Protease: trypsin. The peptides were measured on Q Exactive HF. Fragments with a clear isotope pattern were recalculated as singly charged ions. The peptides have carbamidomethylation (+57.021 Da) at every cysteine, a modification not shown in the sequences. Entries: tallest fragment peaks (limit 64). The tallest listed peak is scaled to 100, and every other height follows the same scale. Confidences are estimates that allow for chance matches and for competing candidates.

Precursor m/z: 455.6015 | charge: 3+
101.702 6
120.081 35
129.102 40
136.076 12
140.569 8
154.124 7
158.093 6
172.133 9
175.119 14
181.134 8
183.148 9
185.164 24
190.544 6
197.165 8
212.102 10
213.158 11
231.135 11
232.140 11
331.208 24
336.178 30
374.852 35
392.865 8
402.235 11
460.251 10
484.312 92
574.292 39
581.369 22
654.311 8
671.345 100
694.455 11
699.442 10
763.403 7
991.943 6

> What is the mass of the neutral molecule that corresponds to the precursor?
Multiplying (m/z − 1.00728) by 3 gives a neutral mass of 1363.783 Da.

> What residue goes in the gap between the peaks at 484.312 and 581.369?
The residue matching the gap of 97.057 is proline (P), residue mass 97.053.

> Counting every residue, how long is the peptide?
Peptide length = 12 residues.

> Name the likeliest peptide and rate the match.
- KIEIPLPNEVGR, probability 99%

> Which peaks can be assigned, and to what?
{"y6": 671.35, "b4": 484.31, "y5": 574.29, "y6(2+)": 336.18, "y3": 331.21, "b5": 581.37, "y1": 175.12, "b6": 694.46, "y2": 232.14, "int. PN": 212.10, "y4": 460.25, "y6-NH3": 654.31, "y1-NH3": 158.09}